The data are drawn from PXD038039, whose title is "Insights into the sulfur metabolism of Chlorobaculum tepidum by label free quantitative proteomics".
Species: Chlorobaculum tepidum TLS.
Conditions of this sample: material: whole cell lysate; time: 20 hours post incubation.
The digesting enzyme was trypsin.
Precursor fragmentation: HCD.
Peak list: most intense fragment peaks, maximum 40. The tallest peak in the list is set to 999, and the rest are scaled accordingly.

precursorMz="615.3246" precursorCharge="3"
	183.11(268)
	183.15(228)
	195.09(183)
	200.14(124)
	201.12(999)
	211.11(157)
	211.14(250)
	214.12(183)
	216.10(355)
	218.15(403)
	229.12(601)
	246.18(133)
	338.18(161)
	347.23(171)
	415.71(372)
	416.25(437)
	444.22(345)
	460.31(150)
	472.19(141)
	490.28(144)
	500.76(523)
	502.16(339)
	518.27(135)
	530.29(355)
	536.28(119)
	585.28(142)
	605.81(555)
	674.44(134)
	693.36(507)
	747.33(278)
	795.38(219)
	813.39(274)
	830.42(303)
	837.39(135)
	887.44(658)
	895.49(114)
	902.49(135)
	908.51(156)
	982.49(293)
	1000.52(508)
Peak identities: {"y3": 347.23, "y4": 460.31, "y6": 674.44, "y8": 908.51, "b2": 216.10, "b9": 837.39}
Hits:
1) TNIGAHGGEVSM(+15.99)TILSLK - fairly high
Theoretical neutral mass: 1842.9509 Da
Precursor error: +0.6 ppm
Matched intensity: 9%
Backbone bonds with an ion: 6 of 17
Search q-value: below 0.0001
Protein: DUF4412 domain-containing protein (CT0109, Q8KG59)
Position in protein: 80-97
Taxon: Chlorobaculum tepidum
Measured neutral mass: 1842.952 Da
Stretches of unproven order: T1-N2, I3-E9, S11-M12, T13-I14, S16-K18